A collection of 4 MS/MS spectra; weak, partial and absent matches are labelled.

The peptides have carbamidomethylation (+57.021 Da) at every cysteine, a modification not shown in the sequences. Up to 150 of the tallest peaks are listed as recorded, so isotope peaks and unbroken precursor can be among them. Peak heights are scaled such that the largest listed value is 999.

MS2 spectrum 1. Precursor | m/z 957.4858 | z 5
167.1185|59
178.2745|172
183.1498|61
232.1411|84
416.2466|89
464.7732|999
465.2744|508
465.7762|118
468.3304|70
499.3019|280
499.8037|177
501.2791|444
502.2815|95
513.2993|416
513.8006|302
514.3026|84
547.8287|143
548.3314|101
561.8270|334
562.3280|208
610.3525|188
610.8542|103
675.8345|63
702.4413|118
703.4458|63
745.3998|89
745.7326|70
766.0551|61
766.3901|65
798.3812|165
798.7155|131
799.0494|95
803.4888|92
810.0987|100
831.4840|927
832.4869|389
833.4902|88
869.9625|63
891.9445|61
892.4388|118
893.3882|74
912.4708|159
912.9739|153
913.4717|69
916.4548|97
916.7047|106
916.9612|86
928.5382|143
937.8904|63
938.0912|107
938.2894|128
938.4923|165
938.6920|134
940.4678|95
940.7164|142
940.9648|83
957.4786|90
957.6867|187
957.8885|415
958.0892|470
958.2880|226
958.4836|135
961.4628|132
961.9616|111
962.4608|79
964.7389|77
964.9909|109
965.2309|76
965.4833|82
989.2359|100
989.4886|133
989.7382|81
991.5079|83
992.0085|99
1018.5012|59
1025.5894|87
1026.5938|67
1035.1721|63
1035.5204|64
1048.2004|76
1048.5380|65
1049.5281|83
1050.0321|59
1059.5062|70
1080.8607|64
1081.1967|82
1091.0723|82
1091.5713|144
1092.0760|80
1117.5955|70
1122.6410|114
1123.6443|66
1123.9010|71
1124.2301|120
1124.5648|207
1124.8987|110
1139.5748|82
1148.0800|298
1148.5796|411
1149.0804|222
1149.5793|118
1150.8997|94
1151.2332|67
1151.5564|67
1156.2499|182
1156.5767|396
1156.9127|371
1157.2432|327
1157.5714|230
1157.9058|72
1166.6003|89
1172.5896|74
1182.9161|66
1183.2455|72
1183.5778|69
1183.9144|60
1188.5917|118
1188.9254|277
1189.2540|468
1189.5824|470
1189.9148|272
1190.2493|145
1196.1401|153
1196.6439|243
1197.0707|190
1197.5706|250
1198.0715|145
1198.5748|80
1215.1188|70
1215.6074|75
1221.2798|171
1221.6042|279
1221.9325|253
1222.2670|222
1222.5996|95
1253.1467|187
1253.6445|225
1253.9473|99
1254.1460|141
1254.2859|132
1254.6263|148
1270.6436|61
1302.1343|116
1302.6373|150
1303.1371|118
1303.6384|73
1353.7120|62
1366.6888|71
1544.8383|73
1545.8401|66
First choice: no peptide assigned

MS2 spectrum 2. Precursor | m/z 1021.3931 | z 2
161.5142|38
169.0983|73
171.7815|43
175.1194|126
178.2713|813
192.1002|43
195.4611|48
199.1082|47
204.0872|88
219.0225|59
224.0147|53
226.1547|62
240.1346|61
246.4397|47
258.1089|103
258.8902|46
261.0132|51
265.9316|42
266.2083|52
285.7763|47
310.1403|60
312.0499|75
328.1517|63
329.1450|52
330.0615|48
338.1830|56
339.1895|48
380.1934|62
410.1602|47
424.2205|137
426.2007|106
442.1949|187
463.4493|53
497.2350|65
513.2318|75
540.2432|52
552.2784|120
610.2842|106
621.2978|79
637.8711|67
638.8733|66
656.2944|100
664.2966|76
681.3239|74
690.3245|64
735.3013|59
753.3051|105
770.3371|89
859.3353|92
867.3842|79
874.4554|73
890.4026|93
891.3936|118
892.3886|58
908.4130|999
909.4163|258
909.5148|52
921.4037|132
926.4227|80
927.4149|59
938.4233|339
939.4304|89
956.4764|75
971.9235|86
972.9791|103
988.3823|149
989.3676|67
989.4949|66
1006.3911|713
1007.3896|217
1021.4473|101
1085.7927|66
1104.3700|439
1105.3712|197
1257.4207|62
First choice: unassigned

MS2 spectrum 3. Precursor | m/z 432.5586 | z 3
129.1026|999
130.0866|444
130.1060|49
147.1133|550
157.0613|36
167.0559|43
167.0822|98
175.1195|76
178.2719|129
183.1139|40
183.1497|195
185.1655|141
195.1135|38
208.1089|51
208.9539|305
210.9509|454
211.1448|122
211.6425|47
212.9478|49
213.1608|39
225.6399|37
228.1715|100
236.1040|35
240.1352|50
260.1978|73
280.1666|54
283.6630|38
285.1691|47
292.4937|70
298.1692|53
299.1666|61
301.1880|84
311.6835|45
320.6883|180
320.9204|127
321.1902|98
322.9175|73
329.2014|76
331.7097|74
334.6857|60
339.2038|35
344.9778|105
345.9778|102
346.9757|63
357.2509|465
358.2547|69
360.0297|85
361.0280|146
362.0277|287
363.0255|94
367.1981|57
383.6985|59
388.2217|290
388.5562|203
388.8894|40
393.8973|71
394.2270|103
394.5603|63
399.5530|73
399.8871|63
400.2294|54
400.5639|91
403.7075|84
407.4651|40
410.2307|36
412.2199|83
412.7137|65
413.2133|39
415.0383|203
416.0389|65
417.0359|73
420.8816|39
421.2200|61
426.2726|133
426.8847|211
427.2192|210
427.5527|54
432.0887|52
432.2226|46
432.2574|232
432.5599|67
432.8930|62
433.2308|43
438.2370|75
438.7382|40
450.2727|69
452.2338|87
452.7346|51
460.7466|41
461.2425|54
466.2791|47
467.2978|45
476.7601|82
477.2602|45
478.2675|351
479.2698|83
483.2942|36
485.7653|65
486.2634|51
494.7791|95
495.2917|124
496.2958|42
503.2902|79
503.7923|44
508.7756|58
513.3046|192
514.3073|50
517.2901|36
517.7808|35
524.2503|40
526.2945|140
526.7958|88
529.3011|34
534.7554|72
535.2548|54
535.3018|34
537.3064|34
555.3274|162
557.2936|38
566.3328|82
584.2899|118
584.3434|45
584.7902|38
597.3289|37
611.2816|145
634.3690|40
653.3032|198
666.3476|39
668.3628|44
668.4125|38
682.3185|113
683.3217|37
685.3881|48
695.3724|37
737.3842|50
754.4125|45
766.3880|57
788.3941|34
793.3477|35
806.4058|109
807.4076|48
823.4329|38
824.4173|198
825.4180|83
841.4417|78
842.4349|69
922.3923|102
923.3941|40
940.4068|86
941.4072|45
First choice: KVKEEASS(ph)PLK
ID confidence: near certain
Backbone bonds with an ion: 9 of 10; Order not fixed by the main ion series: none
Assignments:
* 147.1133 = y1
* 260.1978 = y2
* 357.2509 = y3
* 524.2503 = y4
* 611.2816 = y5
* 682.3185 = y6
* 940.4068 = y8
* 534.7554 = y9++
* 584.2899 = y10++
* 228.1715 = b2
* 685.3881 = b6
* 129.1026 = y1-H2O
* 130.0866 = y1-NH3
* 426.2726 = y4-H3PO4
* 513.3046 = y5-H3PO4
* 584.3434 = y6-H3PO4
* 793.3477 = y7-H2O
* 842.4349 = y8-H3PO4
* 485.7653 = y9-H3PO4++
* 535.3018 = y10-H3PO4++
* 211.1448 = b2-NH3
* 467.2978 = b4-H2O
* 597.3289 = b5-NH3
* 299.1666 = b5-NH3++
* 668.3628 = b6-NH3
* 334.6857 = b6-NH3++
* 754.4125 = b7-H2O
* 841.4417 = b8-H3PO4
* 922.3923 = b8-NH3
* 526.2945 = b10-H3PO4++
* 426.8847 = prec-NH3+++
* 432.5599 = prec+++
* 486.2634 = int VKEE
* 130.1060 = y1-H2O 13C
* 358.2547 = y3 13C
* 427.2192 = prec-NH3+++ 13C
* 427.5527 = prec-NH3+++ 13C2
* 432.8930 = prec+++ 13C
* 433.2308 = prec+++ 13C2
* 514.3073 = y5-H3PO4 13C
* 526.7958 = b10-H3PO4++ 13C
* 535.2548 = y9++ 13C
* 584.7902 = y10++ 13C
* 683.3217 = y6 13C
* 923.3941 = b8-NH3 13C
* 941.4072 = y8 13C

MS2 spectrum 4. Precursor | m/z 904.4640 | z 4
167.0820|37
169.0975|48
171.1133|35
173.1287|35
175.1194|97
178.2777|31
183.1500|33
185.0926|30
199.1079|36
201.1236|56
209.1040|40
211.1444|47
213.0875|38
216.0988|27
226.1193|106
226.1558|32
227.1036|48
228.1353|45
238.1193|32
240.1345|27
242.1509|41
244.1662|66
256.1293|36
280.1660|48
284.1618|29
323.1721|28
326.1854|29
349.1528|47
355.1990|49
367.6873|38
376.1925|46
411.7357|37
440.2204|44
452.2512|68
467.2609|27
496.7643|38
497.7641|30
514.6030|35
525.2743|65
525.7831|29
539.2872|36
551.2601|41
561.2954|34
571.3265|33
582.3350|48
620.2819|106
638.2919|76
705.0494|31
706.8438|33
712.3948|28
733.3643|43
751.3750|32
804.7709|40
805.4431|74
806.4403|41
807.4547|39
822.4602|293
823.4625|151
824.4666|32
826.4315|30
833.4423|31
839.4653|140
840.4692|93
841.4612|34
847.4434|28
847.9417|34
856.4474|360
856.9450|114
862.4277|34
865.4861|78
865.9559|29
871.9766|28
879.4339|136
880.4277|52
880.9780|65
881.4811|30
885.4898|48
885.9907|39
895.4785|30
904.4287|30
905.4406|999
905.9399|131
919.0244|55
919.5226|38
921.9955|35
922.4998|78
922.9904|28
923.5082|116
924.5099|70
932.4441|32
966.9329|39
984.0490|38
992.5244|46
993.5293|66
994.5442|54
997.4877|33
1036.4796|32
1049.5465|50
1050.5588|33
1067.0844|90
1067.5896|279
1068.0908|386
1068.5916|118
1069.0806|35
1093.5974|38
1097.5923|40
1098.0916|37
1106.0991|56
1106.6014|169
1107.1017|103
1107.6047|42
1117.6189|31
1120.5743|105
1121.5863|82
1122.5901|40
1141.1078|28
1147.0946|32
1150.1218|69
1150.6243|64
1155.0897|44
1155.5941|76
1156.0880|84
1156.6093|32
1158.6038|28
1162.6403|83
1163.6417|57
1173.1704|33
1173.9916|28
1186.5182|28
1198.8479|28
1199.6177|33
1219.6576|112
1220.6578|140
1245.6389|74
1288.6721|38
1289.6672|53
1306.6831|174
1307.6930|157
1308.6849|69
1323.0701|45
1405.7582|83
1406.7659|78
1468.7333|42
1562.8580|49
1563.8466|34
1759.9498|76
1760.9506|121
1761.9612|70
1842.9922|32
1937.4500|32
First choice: AHSSPASLQLGAVSPGTLT(ph)PTGVVSGPAATPTAQHLR
ID confidence: very likely
Could also be: AHSSPASLQLGAVSPGTLTPT(ph)GVVSGPAATPTAQHLR [long shot]
These differ only in where the modification sits.
Backbone bonds with an ion: 17 of 36; Order not fixed by the main ion series: A1-H2, S3-A6, P15-T19, P20-V23, S25-G26, P27-A29, P31-L36
Assignments under the best match:
* 175.1194 = y1
* 822.4602 = y7
* 411.7357 = y7++
* 923.5082 = y8
* 1162.6403 = y11
* 1405.7582 = y14
* 1759.9498 = y18
* 209.1040 = b2
* 551.2601 = b6
* 638.2919 = b7
* 751.3750 = b8
* 376.1925 = b8++
* 879.4339 = b9
* 440.2204 = b9++
* 992.5244 = b10
* 496.7643 = b10++
* 1049.5465 = b11
* 525.2743 = b11++
* 1120.5743 = b12
* 1219.6576 = b13
* 1306.6831 = b14
* 1155.0897 = b24++
* 805.4431 = y7-NH3
* 871.9766 = y18-NH3++
* 1842.9922 = y19-H3PO4
* 921.9955 = y19-H3PO4++
* 620.2819 = b7-H2O
* 733.3643 = b8-H2O
* 1288.6721 = b14-H2O
* 1289.6672 = b14-NH3
* 1106.0991 = b24-H3PO4++
* 226.1193 = int GPA
* 228.1353 = int GAV
* 238.1193 = int SPA-H2O
* 240.1345 = int PAA
* 242.1509 = int LGA
* 256.1293 = int SPA
* 284.1618 = int VSP
* 355.1990 = int AVSP
* 539.2872 = int PAATPT
* 525.7831 = b11++ 13C
* 806.4403 = y7-NH3 13C
* 807.4547 = y7-NH3 13C2
* 823.4625 = y7 13C
* 824.4666 = y7 13C2
* 880.4277 = b9 13C
* 924.5099 = y8 13C
* 1050.5588 = b11 13C
* 1121.5863 = b12 13C
* 1122.5901 = b12 13C2
* 1155.5941 = b24++ 13C
* 1156.0880 = b24++ 13C2
* 1163.6417 = y11 13C
* 1220.6578 = b13 13C
* 1307.6930 = b14 13C
* 1308.6849 = b14 13C2
* 1406.7659 = y14 13C
* 1760.9506 = y18 13C
* 1761.9612 = y18 13C2

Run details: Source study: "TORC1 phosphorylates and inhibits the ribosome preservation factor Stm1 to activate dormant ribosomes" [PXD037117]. Organisms in this study: Saccharomyces cerevisiae and Homo sapiens. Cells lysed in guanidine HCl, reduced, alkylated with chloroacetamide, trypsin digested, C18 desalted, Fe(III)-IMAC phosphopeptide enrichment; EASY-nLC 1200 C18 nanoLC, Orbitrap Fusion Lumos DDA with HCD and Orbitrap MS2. Data acquired on Orbitrap Fusion Lumos.